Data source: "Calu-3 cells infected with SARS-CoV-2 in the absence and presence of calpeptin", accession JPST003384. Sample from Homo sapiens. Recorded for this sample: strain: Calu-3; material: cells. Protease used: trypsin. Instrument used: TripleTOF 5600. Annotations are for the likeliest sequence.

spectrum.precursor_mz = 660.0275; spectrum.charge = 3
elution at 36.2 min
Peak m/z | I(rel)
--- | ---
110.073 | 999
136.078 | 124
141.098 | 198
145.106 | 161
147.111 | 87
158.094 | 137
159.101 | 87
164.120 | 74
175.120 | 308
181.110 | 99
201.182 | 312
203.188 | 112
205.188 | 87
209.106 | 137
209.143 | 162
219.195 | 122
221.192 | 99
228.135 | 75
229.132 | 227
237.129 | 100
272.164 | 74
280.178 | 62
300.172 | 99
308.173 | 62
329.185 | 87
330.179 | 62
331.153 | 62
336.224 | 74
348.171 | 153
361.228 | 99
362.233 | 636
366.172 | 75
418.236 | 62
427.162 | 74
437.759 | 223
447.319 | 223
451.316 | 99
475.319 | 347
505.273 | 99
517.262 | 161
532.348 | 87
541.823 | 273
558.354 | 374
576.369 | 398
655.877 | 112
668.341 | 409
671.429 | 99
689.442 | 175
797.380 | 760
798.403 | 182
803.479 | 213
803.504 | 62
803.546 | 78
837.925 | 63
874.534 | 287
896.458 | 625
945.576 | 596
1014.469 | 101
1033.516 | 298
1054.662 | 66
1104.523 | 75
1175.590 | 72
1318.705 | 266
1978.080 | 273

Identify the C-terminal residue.
Residue: arginine (R).

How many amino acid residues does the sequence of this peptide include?
16 residues.

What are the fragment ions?
imm(H) 110.073, imm(Y) 136.078, y1-NH3 158.094, y3++ 159.101, y1 175.120, internal AH-CO 181.110, internal AH 209.106, internal IN 228.135, y2-NH3 229.132, y3-NH3 300.172, internal AHV 308.173, internal TIN 329.185, b1 362.233, y4 418.236, a2 447.319, b2 475.319, y5 505.273, y9++ 517.262, b8++ 541.823, b3-H2O 558.354, b3 576.369, b10++ 655.877, y6 668.341, b4-H2O 671.429, b4 689.442, y7 797.380, b5 803.504, b6 874.534, y8 896.458, b7 945.576, y9 1033.516, y11 1175.590, precursor 1978.080

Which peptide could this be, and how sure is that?
[iTRAQ8plex]-GITINAAHVEYSTAAR - 99%

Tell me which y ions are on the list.
y1, y3, y4, y5, y6, y7, y8, y9 and y11.

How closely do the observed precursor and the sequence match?
By calculation the m/z is 660.0268, which means an error of +1.0 ppm.

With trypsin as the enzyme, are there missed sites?
It has none.

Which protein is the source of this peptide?
Elongation factor Tu, mitochondrial (TUFM, P49411), residues 108 to 123.